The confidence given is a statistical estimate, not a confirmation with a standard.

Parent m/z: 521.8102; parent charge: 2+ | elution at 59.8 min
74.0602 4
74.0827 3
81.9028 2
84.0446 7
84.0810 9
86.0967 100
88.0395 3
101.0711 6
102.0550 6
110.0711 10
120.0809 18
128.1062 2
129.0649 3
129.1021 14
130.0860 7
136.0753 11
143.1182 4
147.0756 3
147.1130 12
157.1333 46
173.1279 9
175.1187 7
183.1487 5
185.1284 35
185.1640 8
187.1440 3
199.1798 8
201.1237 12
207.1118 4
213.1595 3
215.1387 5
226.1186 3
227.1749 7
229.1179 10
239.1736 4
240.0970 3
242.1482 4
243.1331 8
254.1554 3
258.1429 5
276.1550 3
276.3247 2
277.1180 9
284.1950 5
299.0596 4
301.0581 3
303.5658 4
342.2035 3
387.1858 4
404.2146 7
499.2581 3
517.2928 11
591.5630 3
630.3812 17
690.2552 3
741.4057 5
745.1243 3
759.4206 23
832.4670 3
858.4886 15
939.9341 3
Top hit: ALVELLQEK
Posterior probability: 99%
Calculated monoisotopic mass: 1041.6070 Da; Mass error: -1.1 ppm; Explained intensity: 74%; Source protein: Rho guanine nucleotide exchange factor 2 (ARHGEF2, A0AAA9SQC6); Organism: Bos taurus; Observed mass: 1041.606 Da
Assigned peaks:
| m/z | ion |
|---|---|
| 84.04 | imm E-H2O |
| 84.08 | imm K-NH3 |
| 86.10 | imm L/I |
| 101.07 | imm Q |
| 102.06 | imm E |
| 129.10 | y1-H2O |
| 130.09 | y1-NH3 |
| 147.11 | y1 |
| 157.13 | a2 |
| 185.13 | b2 |
| 185.16 | LV-CO internal |
| 199.18 | LL-CO internal |
| 201.12 | VE-CO internal |
| 213.16 | LV internal |
| 215.14 | EL-CO internal |
| 227.17 | LL internal |
| 229.12 | VE internal |
| 242.15 | LQ internal |
| 243.13 | EL internal |
| 258.14 | y2-H2O |
| 276.16 | y2 |
| 284.20 | b3 |
| 342.20 | LVE internal |
| 387.19 | y3-NH3 |
| 404.21 | y3 |
| 517.29 | y4 |
| 630.38 | y5 |
| 741.41 | y6-H2O |
| 759.42 | y6 |
| 858.49 | y7 |

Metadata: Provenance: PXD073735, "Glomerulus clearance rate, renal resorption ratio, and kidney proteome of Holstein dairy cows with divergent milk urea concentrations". The sample was sourced from Bos taurus. The sample: strain: German Holstein; material: kidney cortex and medulla; medium: total mixed ration, 15% crude protein. Proteins were subjected to digestion with trypsin. Tandem mass spectra were obtained on Q Exactive HF.